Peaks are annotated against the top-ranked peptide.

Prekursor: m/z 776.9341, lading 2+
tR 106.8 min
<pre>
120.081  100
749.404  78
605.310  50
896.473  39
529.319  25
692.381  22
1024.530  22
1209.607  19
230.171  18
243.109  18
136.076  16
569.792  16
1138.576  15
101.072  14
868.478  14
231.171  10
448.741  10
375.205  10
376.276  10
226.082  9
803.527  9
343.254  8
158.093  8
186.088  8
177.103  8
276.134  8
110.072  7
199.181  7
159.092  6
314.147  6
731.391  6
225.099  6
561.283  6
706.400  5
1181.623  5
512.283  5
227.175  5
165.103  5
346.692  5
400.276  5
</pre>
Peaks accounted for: 120.081 is imm F | 749.404 is b5 | 896.473 is b6 | 529.319 is b3 | 692.381 is b4 | 1024.530 is b7 | 1209.607 is b9 | 230.171 is whole tag | 243.109 is int. QN | 136.076 is imm Y | 1138.576 is b8 | 101.072 is imm Q | 868.478 is a6 | 231.171 is y2 | 343.254 is b1 | 158.093 is int. NA-CO | 186.088 is int. NA | 276.134 is int. FQ | 199.181 is int. LL-CO | 314.147 is int. QNA | 731.391 is b5-H2O | 1181.623 is a9 | 227.175 is int. LL | 400.276 is b2
Best hit: (tmt)-LGEYGFQNALLV
How sure: 0.50
Competing matches: (tmt)-LGEYGFQNALIV (0.50)
Observed mass: 1551.854 Da

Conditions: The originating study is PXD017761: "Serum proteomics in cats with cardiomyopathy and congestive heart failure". Species sampled: Felis catus. Sample details: material: serum. Cleaved with trypsin. Note that the instrument was Q Exactive.